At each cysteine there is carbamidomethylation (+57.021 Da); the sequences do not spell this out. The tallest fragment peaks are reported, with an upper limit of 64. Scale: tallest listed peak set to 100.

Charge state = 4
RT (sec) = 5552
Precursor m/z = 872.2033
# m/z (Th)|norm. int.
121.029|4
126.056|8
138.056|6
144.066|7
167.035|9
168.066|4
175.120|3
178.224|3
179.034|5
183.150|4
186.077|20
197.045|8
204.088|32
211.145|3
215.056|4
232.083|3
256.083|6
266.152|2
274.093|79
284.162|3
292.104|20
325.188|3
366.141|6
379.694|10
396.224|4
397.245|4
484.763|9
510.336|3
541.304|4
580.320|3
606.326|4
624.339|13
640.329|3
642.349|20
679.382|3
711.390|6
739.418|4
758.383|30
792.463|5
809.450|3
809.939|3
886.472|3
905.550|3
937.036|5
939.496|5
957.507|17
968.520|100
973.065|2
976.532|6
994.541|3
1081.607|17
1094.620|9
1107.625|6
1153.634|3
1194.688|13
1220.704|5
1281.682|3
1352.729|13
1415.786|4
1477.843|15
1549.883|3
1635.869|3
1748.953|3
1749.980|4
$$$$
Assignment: none found

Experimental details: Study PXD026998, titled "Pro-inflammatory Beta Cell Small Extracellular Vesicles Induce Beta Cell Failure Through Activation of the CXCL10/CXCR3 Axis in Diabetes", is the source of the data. The sample analysed here came from Mus musculus. Conditions of this sample: strain: MIN6; material: small extracellular vesicles from beta cells. Proteins were subjected to digestion with trypsin. MS/MS on Orbitrap Fusion Lumos, fragmentation by HCD.